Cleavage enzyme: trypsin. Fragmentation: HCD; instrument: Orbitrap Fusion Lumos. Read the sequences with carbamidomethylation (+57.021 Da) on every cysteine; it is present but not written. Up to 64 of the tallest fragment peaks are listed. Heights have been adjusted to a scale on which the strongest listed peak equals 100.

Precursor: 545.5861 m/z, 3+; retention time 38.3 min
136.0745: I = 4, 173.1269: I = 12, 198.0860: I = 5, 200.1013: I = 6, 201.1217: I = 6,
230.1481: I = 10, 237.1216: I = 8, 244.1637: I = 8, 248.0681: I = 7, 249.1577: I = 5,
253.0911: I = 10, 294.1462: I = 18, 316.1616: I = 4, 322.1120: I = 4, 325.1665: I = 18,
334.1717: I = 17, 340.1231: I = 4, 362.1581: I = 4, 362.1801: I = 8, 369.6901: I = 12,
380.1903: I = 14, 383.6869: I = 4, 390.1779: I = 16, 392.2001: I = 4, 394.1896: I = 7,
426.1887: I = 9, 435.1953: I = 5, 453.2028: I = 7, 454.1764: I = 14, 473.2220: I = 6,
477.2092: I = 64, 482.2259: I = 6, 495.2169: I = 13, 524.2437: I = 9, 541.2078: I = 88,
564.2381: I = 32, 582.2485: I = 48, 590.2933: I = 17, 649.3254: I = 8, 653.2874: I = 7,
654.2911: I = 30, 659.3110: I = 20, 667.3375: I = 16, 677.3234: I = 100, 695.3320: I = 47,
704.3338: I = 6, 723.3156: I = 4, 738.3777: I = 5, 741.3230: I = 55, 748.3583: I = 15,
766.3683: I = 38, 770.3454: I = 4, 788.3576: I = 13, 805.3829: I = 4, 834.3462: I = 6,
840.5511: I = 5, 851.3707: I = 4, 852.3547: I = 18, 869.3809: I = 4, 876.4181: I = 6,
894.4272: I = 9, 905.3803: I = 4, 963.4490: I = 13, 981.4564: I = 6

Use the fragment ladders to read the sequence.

The precursor's neutral mass is 1633.736 Da, given m/z 545.5861 and charge 3+.

y ladder, starting at 19.018 for water plus a proton, read from the C-terminus:
y2 294.1462: +275.1284 = tentatively F + Q, or K + M(+15.99), order unknown
y3 454.1764: +160.0302 = C(+57.02)
y4 541.2078: +87.0314 = S
y5 654.2911: +113.0833 = L/I
y6 741.3230: +87.0319 = S
y7 869.3809: +128.0579 = Q
What is left from the last y ion to MH+: 765.36 = a gap that this step does not resolve

Beginning at a proton (1.007), read the b ions from the N-terminus:
b? 380.1903: +379.1830 = a gap that this step does not resolve
b? 495.2169: +115.0266 = D
b? 582.2485: +87.0316 = S
b? 695.3320: +113.0835 = L/I
b? 766.3683: +71.0363 = A
b? 894.4272: +128.0589 = Q
b? 981.4564: +87.0292 = S

That gives <379.1830>DSLAQSLSC<275.1284>; these steps do not settle the rest. L = Leu or Ile.

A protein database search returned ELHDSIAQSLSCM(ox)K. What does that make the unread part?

- ELH: calculated 379.186, observed 379.1830
- M(ox)K: calculated 275.130, observed 275.1284
Peptide mass: 1633.744 Da (calculated).

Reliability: very high, 99%
Annotated peaks:
y2	294.15
y3	454.18
y4	541.21
y5	654.29
y6	741.32
y7	869.38
y7++	435.20
b3	380.19
b4	495.22
b5	582.25
b6	695.33
b7	766.37
b7++	383.69
b8	894.43
b9	981.46
y2-CH4SO	230.15
y3-CH4SO	390.18
y5-CH4SO	590.29
y6-H2O	723.32
y6-H2O++	362.16
y7-CH4SO	805.38
y7-H2O	851.37
y7-NH3	852.35
y7-H2O++	426.19
b3-H2O	362.18
b4-H2O	477.21
b5-H2O	564.24
b6-H2O	677.32
b7-H2O	748.36
b8-H2O	876.42
b9-H2O	963.45
b9-H2O++	482.23
a6	667.34
a7	738.38
int(SI-CO)	173.13
int(AQ)	200.10
int(SI)	201.12
int(SC)	248.07
int(HD)	253.09
int(HDS-H2O)	322.11
int(HDS)	340.12